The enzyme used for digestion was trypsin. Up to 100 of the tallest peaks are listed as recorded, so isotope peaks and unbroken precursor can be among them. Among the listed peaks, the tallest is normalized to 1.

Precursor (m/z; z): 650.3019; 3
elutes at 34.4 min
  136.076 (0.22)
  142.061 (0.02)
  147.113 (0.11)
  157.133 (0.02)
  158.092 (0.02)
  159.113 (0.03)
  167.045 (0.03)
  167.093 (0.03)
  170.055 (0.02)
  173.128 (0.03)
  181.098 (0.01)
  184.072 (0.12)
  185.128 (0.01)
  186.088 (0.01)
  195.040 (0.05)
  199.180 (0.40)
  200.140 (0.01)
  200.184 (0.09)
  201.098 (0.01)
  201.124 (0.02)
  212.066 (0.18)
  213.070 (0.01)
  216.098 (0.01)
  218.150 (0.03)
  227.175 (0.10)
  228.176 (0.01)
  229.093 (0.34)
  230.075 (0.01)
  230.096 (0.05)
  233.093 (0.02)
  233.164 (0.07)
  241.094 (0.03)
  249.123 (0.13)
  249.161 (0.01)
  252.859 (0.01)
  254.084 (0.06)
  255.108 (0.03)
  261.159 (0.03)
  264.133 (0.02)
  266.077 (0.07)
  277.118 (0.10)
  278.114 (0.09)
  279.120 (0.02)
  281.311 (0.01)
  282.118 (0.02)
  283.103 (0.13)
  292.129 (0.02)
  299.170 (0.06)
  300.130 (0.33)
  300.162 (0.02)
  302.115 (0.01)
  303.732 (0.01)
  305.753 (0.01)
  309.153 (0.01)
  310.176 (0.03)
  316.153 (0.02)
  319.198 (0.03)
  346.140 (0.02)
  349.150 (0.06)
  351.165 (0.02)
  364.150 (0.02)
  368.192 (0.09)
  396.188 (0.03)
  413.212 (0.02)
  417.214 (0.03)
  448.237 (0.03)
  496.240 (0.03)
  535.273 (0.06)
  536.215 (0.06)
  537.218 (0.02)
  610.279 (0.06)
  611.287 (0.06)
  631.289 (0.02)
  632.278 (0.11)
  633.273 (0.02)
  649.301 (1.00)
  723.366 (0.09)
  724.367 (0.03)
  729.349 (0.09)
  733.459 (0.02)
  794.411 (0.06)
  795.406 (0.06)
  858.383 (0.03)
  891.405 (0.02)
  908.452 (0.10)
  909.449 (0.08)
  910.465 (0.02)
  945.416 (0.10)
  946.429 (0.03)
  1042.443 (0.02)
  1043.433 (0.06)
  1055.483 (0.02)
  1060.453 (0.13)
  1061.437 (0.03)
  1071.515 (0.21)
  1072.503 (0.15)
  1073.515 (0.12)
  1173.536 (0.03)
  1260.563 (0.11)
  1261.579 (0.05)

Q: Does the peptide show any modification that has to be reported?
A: Yes, the following: carbamidomethylation on H12.

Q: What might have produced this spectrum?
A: NNALFESLDSEH(+57.02)SETAK
How sure: 0.90

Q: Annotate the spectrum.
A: b(2) = 229.093, b(3) = 300.130, b(2)-NH3 = 212.066, b(3)-NH3 = 283.103, y(9) = 1060.453, y(1) = 147.113, y(11) = 1260.563, y(8) = 945.416, y(6) = 729.349, int(NAL) = 299.170, y(5) = 535.273, y(9)-NH3 = 1043.433, b(2) iso1 = 230.096, y(3) = 319.198, y(2) = 218.150, y(10) = 1173.536, y(4) = 448.237, y(7) = 858.383, b(4)-NH3 = 396.188, b(3)-H2O = 282.118, int(FES) = 364.150, b(4) = 413.212, y(9)-H2O = 1042.443, y(2)-NH3 = 201.124, int(FES-H2O) = 346.140, int(SLD) = 316.153, a(2) = 201.098, b(2)-NH3 iso1 = 213.070, y(2)-H2O = 200.140

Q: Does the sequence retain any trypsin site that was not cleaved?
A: Zero.

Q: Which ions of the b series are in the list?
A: b2, b3 and b4.